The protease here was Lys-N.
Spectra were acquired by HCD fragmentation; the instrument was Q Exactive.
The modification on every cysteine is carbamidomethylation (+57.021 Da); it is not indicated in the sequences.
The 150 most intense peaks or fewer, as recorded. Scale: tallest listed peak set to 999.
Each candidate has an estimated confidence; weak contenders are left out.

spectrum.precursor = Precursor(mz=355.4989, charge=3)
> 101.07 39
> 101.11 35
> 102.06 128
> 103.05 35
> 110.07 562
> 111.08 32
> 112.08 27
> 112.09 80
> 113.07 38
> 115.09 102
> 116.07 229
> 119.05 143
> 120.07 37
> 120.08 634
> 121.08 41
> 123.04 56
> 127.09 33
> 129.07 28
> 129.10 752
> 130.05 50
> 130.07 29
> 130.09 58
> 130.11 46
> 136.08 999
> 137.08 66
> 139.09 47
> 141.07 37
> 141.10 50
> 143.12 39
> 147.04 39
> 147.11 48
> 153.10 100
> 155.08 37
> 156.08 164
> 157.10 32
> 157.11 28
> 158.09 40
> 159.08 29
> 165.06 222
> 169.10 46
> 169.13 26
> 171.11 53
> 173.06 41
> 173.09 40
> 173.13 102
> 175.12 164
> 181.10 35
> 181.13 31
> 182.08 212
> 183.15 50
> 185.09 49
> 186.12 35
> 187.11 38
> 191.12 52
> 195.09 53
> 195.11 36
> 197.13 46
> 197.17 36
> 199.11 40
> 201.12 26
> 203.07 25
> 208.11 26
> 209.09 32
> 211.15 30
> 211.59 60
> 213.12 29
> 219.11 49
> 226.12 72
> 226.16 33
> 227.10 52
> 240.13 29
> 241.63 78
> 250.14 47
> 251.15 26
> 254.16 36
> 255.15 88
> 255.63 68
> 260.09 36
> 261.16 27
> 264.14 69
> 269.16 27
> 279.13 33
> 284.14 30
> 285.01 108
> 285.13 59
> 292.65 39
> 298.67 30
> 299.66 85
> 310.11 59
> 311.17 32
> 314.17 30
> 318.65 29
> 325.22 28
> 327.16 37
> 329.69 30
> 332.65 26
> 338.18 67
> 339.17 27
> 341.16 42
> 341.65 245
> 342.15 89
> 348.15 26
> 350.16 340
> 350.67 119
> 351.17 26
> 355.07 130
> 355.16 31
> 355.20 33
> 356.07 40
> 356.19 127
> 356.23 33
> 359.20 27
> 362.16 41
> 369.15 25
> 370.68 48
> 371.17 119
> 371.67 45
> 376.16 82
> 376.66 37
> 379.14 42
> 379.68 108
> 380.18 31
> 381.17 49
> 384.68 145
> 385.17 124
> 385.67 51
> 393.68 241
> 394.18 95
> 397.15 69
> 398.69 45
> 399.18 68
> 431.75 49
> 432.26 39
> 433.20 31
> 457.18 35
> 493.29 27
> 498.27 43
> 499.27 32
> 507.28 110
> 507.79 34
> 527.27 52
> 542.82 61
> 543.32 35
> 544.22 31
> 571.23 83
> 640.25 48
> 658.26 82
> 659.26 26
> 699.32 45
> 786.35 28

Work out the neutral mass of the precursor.
Computed: 1063.475 Da. Method: (m/z − 1.00728) × 3.

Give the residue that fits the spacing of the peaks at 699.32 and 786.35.
The two peaks differ by 87.03; this matches serine (S), residue mass 87.03.

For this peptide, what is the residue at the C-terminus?
Tyrosine, i.e. Y.

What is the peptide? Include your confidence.
KNFHGDSPY 99%

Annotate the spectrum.
mz,ion
101.11,a1
110.07,H immonium
111.08,H immonium isotope
113.07,b2-H2O++
120.08,F immonium
121.08,F immonium isotope
136.08,Y immonium
137.08,Y immonium isotope
157.10,internal-SP-CO
173.06,internal-GD
182.08,y1
185.09,internal-SP
195.09,internal-HG
203.07,internal-DS
226.12,b2-NH3
255.63,b4-NH3++
260.09,internal-GDS
264.14,b4++
279.13,y2
284.14,b5-NH3++
285.13,internal-FH
292.65,b5++
310.11,internal-HGD
341.16,b6-H2O++
341.65,b6-NH3++
342.15,b6-NH3++ isotope
348.15,y3-H2O
350.16,b6++
350.67,b6++ isotope
351.17,b6++ 2nd isotope
384.68,b7-H2O++
385.17,b7-NH3++
385.67,b7-NH3++ isotope
393.68,b7++
394.18,b7++ isotope
397.15,internal-HGDS
399.18,internal-NFH
433.20,b8-H2O++
457.18,internal-FHGD
527.27,b4
699.32,b6
786.35,b7

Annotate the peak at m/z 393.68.
m/z 393.68 is identified as b7++, representing the first 7 residues (KNFHGDS), charge 2+.

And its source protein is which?
Calreticulin (BOX15_Mlig013267g2, A0A267GGU3), residues 119 to 127 (other genes whose proteins hold it: 3).

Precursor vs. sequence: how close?
Theoretical m/z = 355.4980, thus error = +2.4 ppm.